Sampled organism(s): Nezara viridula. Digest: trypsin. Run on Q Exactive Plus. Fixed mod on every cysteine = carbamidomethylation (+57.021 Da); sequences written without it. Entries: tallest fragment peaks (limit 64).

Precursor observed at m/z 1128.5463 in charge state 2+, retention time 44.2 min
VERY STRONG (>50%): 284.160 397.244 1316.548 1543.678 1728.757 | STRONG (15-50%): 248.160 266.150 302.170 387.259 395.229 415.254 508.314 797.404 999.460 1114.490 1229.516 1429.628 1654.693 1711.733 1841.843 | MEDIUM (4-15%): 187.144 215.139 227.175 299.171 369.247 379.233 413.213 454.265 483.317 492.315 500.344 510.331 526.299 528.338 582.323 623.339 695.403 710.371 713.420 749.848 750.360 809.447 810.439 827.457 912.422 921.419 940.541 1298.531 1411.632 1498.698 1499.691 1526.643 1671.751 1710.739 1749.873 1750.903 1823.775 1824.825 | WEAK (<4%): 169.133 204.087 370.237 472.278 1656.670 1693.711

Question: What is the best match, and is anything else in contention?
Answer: LSTILGQNLSDDSDSSDLFTK [very high]

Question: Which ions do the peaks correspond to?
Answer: 187.144 internal TI-CO, 215.139 internal TI, 227.175 internal IL, 248.160 y2, 284.160 b3-H2O, 299.171 internal LGQ, 302.170 b3, 387.259 a4, 395.229 y3, 397.244 b4-H2O, 413.213 internal LGQN, 415.254 b4, 500.344 a5, 508.314 y4, 510.331 b5-H2O, 528.338 b5, 623.339 y5, 695.403 b7-H2O, 710.371 y6, 713.420 b7, 797.404 y7, 809.447 b8-H2O, 810.439 b8-NH3, 827.457 b8, 912.422 y8, 921.419 y17²⁺, 940.541 b9, 999.460 y9, 1114.490 y10, 1229.516 y11, 1298.531 y12-H2O, 1316.548 y12, 1411.632 y13-H2O, 1429.628 y13, 1526.643 y14-NH3, 1543.678 y14, 1654.693 y15-NH3, 1710.739 y16-H2O, 1711.733 y16-NH3, 1728.757 y16, 1824.825 y17-NH3, 1841.843 y17

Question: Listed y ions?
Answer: y2, y3, y4, y5, y6, y7, y8, y9, y10, y11, y12, y13, y14, y16 and y17.